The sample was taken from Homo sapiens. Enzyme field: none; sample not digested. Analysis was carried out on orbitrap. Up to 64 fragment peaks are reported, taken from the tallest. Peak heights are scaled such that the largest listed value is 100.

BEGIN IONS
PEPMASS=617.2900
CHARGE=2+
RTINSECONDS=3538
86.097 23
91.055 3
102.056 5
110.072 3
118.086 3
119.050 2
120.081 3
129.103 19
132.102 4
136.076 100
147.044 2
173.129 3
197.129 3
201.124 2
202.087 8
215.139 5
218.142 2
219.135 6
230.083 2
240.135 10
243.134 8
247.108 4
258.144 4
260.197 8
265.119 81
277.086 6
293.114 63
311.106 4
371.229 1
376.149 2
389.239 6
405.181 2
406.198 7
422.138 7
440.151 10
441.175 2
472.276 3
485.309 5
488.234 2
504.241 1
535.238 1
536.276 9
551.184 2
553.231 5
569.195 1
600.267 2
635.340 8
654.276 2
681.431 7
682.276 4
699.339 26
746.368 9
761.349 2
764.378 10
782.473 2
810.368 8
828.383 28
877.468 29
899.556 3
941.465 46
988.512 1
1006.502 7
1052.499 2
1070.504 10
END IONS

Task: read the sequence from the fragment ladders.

The precursor, m/z 617.2900 with charge state 2+, has neutral mass 1232.565 Da.

y ions read from the C-terminal end; the starting point is water plus a proton (19.018):
y1 132.102: +113.084 = L/I
y2 260.197: +128.095 = K
y3 389.239: +129.042 = E
y4 536.276: +147.037 = M(+15.99)
y5 699.339: +163.063 = Y
y6 828.383: +129.044 = E
y7 941.465: +113.082 = L/I
y8 1070.504: +129.039 = E
What remains between the final y ion and the whole peptide (MH+)? 163.07 = Y

Take a proton (1.007) as the start and read the b series from the N-terminus:
b2 293.114: +292.107 = possibly E + Y (order not shown)
b3 406.198: +113.084 = L/I
b4 535.238: +129.040 = E

Result: YEIEYM(+15.99)EKI, 1232.563 Da (calculated). The masses do not tell L from I, so that choice is not read from the ladders.

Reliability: 0.99
Peaks accounted for:
  132.102 y1
  260.197 y2
  389.239 y3
  536.276 y4
  699.339 y5
  828.383 y6
  941.465 y7
  1070.504 y8
  293.114 b2
  406.198 b3
  535.238 b4
  371.229 y3-H2O
  472.276 y4-CH4SO
  635.340 y5-CH4SO
  810.368 y6-H2O
  877.468 y7-CH4SO
  1052.499 y8-H2O
  265.119 a2
  215.139 internal-EI-CO
  240.135 internal-EK-H2O
  243.134 internal-EI
  258.144 internal-EK
  277.086 internal-M(+15.99)E
  311.106 internal-YM(+15.99)
  405.181 internal-M(+15.99)EK
  422.138 internal-EYM(+15.99)-H2O
  440.151 internal-EYM(+15.99)
  553.231 internal-IEYM(+15.99)
  569.195 internal-EYM(+15.99)E
  86.097 imm(L/I)
  102.056 imm(E)
  136.076 imm(Y)